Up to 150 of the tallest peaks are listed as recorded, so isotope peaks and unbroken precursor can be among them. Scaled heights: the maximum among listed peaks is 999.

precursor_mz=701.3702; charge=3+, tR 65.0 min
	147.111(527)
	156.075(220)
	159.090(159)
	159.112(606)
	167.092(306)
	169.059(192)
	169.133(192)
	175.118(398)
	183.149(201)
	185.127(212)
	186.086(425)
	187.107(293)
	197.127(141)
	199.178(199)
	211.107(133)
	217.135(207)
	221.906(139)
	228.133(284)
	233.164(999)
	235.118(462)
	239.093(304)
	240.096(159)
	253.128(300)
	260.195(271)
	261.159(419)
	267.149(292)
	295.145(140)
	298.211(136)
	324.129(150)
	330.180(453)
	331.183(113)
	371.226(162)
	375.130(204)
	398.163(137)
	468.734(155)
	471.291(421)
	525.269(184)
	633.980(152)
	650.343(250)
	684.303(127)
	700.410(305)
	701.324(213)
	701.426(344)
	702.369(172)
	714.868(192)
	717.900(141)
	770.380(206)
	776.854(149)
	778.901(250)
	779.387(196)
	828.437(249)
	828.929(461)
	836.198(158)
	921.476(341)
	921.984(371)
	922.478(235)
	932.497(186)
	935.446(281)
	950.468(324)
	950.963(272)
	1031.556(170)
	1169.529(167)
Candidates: {"FLSVVQEGRPNLQMDQIK": 0.90}
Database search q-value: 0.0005
Taxon: Nitrospira moscoviensis
Observed mass: 2101.089 Da
Order taken from the database: F1-L2, S3-V4, G8-Q16
Matched peaks: y1 +K at 147.111 | y2 +I at 260.195 | y11^2+ at 650.343 | y12^2+ +E at 714.868 | y13^2+ +Q at 778.901 | y14^2+ +V at 828.437 | y16^2+ +SV at 921.476 | b2 +FL at 261.159 | y3-NH3 at 371.226 | y13-NH3^2+ at 770.380 | b3-H2O at 330.180 | a2 at 233.164 | internal QMD at 375.130 | b3-H2O isotope at 331.183 | y16^2+ isotope at 921.984 | y16^2+ 2nd isotope at 922.478

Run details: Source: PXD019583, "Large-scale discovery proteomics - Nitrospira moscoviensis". Sample source (organism): Nitrospira moscoviensis. Recorded for this sample: run type: fraction series; strain: M-1; genome: NZ_CP011801.1; material: cells; medium: NOB mineral salts medium with nitrite; setting: membrane bioreactor, steady state; extract: soluble protein fraction, high pH reversed-phase fractionated; fraction: high pH fraction 6. Protease used: trypsin. Instrument: Q Exactive.